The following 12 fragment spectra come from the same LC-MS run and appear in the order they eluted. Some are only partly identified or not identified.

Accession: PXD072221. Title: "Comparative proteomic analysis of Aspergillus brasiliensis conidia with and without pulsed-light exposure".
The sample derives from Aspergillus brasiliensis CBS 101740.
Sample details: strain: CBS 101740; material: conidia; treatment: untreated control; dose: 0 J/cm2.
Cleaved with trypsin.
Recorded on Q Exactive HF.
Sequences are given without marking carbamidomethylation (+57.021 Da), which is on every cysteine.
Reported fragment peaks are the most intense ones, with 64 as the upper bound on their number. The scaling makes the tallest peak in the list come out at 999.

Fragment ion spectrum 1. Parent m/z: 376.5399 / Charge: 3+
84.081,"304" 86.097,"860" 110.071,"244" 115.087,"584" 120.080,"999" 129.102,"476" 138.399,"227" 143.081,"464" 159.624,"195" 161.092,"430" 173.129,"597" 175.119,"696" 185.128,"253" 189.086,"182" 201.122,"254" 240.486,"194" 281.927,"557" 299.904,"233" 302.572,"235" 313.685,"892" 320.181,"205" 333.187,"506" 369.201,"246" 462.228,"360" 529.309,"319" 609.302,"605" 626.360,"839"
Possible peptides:
#1 TSIAEPPKER, probable
Calculated mass: 1126.5982 Da
Error: -0.3 ppm
Ions assigned: {"y1": 175.119, "y4": 529.309, "y5": 626.360, "y5++": 313.685, "b2": 189.086, "y6-H2O++": 369.201, "a2": 161.092, "K-NH3 immonium": 84.081, "L/I immonium": 86.097}

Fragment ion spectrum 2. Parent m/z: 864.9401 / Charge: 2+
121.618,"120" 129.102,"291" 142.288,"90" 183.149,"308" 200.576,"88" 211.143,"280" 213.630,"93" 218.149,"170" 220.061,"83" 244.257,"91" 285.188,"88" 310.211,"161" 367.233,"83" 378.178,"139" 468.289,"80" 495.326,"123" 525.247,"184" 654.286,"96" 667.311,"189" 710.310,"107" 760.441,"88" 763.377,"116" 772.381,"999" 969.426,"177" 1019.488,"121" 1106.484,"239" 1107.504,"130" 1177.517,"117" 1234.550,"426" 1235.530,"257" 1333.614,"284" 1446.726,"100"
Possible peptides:
#1 GKPIVGAHSVEEFCAK, secure
Calculated mass: 1727.8665 Da
Error: -0.5 ppm
Ions assigned: {"y2": 218.149, "y3": 378.178, "y4": 525.247, "y5": 654.286, "y8": 969.426, "y9": 1106.484, "y10": 1177.517, "y11": 1234.550, "y12": 1333.614, "y12++": 667.311, "y14++": 772.381, "b5": 495.326, "b8": 760.441, "y1-H2O": 129.102, "y14-H2O++": 763.377, "internal PI-CO": 183.149, "internal PI": 211.143, "internal PIV": 310.211, "internal PIVG": 367.233}

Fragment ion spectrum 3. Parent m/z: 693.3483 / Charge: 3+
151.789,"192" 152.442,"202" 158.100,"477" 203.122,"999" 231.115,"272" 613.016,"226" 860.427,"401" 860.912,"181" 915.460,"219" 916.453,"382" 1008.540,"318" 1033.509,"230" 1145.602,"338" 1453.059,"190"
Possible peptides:
#1 MVQSDTASIHDVTVQYRK, uncertain
Ions assigned: {"y8": 1008.540, "y9": 1145.602, "y15++": 860.427, "b2": 231.115, "y16-H2O++": 915.460, "a2": 203.122}

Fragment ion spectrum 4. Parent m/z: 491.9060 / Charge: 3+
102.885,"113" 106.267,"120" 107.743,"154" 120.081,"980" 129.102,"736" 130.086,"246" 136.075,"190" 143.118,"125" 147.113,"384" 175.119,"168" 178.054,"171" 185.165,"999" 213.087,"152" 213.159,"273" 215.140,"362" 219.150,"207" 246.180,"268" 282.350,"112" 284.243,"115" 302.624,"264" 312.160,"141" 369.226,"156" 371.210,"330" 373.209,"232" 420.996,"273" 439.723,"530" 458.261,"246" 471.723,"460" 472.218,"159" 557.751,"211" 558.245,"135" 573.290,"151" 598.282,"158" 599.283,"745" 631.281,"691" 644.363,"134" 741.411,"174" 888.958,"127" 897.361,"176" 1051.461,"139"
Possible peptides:
#1 LVFGDYREEM[Oxidation]AK, probable
Calculated mass: 1472.6970 Da
Error: -0.5 ppm
Ions assigned: {"y1": 147.113, "y7++": 471.723, "y9++": 557.751, "y10++": 631.281, "b2": 213.159, "y1-H2O": 129.102, "y1-NH3": 130.086, "y7-CH4SO++": 439.723, "y10-CH4SO++": 599.283, "a2": 185.165, "F immonium": 120.081, "Y immonium": 136.075}

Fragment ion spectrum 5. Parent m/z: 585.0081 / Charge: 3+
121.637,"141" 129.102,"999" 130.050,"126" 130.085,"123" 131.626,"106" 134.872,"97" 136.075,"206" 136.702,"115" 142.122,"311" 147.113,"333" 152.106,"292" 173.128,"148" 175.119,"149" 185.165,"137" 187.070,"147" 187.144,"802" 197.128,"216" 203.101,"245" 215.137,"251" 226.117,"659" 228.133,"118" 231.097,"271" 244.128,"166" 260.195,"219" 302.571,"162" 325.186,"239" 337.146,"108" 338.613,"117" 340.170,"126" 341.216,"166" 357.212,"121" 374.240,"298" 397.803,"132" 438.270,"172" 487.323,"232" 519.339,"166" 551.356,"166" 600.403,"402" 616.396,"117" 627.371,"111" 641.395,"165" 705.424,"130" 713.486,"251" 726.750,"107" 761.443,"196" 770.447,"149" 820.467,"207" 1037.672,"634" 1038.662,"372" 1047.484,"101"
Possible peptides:
#1 LTEEDKPQVIIINLK, secure
Calculated mass: 1752.0033 Da
Error: -0.5 ppm
Ions assigned: {"y1": 147.113, "y2": 260.195, "y3": 374.240, "y4": 487.323, "y5": 600.403, "y6": 713.486, "y9": 1037.672, "y9++": 519.339, "y12++": 705.424, "y14++": 820.467, "b2": 215.137, "y1-H2O": 129.102, "y1-NH3": 130.085, "y3-NH3": 357.212, "b2-H2O": 197.128, "a2": 187.144, "internal PQV": 325.186, "internal QVI": 341.216, "internal PQVI": 438.270, "internal PQVII": 551.356}

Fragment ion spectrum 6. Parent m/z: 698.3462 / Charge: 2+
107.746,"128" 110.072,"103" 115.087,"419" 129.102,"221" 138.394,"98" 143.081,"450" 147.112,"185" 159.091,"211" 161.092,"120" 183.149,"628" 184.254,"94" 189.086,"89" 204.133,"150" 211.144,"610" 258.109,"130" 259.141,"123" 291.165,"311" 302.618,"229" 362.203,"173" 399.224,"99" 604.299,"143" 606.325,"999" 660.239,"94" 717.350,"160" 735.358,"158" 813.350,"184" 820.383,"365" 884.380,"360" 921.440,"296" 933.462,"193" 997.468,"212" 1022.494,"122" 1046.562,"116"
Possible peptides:
#1 TSPLLADADFM[Oxidation]AK, probable
Calculated mass: 1394.6752 Da
Error: +1.9 ppm
Ions assigned: {"y1": 147.112, "y7": 813.350, "y8": 884.380, "y9": 997.468, "y11++": 604.299, "b2": 189.086, "b4": 399.224, "y1-H2O": 129.102, "y8-CH4SO": 820.383, "y9-CH4SO": 933.462, "a2": 161.092}

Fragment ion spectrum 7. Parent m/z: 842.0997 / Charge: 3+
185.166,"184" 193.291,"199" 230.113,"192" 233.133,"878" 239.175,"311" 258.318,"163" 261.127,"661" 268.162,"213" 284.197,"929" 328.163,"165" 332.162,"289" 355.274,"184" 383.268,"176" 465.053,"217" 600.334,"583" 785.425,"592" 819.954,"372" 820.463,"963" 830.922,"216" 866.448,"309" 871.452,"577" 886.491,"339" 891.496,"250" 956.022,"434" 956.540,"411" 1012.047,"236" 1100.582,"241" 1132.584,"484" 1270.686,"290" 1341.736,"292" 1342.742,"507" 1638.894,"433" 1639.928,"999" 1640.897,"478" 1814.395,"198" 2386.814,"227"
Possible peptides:
#1 M[Oxidation]LASNFLAQSEALM[Oxidation]VGKTPEQVK, probable
Calculated mass: 2523.2713 Da
Error: +2.4 ppm
Ions assigned: {"y5": 600.334, "y8": 886.491, "y10": 1132.584, "y15++": 830.922, "y16++": 866.448, "b2": 261.127, "b3": 332.162, "b3-CH4SO": 268.162, "a2": 233.133}
Likely interfering peptide: VAIVTQGTLPTVAATVKPNGEVEVK (3+), giving b3 284.197, y12 1270.686, y13 1341.736, y16 1638.894

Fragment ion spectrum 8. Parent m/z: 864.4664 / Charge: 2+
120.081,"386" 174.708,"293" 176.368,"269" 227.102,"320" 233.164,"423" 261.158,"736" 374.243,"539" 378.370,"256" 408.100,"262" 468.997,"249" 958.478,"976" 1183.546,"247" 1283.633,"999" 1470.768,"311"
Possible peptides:
#1 FLLAPEVPAEVQESAK, probable
Calculated mass: 1726.9142 Da
Error: +2.4 ppm
Ions assigned: {"y9": 958.478, "y12": 1283.633, "b2": 261.158, "b3": 374.243, "a2": 233.164, "internal PE": 227.102, "F immonium": 120.081}

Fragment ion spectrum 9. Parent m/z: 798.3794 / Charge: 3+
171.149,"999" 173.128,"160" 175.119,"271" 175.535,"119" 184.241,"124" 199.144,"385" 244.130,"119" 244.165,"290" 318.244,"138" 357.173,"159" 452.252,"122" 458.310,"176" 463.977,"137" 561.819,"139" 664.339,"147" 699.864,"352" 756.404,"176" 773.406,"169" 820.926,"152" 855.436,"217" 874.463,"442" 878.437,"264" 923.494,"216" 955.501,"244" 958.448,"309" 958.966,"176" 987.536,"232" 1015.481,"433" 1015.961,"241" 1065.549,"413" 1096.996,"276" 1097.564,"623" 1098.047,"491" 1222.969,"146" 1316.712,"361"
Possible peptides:
#1 SLYNCDELAAYSGTALAFRDR, probable
Calculated mass: 2392.1118 Da
Error: +1.9 ppm
Ions assigned: {"y1": 175.119, "y12++": 664.339, "y13++": 699.864, "y14++": 756.404, "y15++": 820.926, "y16++": 878.437, "y17++": 958.448, "y18++": 1015.481, "y19++": 1096.996, "a2": 173.128}

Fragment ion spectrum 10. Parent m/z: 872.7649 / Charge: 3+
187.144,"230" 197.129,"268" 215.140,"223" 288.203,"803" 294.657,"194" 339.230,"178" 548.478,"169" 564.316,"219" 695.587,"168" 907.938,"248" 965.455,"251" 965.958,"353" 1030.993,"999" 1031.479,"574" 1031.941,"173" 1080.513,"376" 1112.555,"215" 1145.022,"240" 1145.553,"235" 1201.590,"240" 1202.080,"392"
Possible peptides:
#1 ITLEVMDEESINDDRPLGSVDLR, probable
Calculated mass: 2615.2749 Da
Error: -0.8 ppm
Ions assigned: {"y2": 288.203, "y10++": 564.316, "y16++": 907.938, "y17++": 965.455, "y18++": 1030.993, "y19++": 1080.513, "y20++": 1145.022, "y21++": 1201.590, "b2": 215.140, "b2-H2O": 197.129, "a2": 187.144, "y17++ 13C": 965.958}

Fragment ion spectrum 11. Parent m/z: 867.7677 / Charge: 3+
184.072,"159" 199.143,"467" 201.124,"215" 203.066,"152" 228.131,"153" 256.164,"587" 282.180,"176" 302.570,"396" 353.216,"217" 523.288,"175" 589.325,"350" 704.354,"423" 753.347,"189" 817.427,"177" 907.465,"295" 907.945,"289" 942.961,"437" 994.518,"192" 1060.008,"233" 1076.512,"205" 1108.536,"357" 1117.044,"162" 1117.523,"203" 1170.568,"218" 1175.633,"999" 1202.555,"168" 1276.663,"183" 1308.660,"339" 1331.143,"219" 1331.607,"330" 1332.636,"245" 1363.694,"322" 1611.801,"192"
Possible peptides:
#1 VVGLNSM[Oxidation]ASDFGVTVDYLDRDLAK, probable
Calculated mass: 2600.2792 Da
Error: +0.8 ppm
Ions assigned: {"y9": 1108.536, "y11": 1308.660, "y14": 1611.801, "y16++": 907.465, "y17++": 942.961, "y19++": 1060.008, "y20++": 1117.044, "b2": 199.143, "b3": 256.164, "y2-NH3": 201.124}

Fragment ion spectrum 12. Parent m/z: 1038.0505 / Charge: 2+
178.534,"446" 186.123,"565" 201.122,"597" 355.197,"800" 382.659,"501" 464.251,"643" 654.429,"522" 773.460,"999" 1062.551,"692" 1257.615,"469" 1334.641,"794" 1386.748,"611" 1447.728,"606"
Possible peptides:
#1 SVSVVGVLTEESDPLVSVMK, uncertain
Ions assigned: {"y4": 464.251, "y7": 773.460, "y12": 1334.641, "y13": 1447.728, "b4-H2O": 355.197}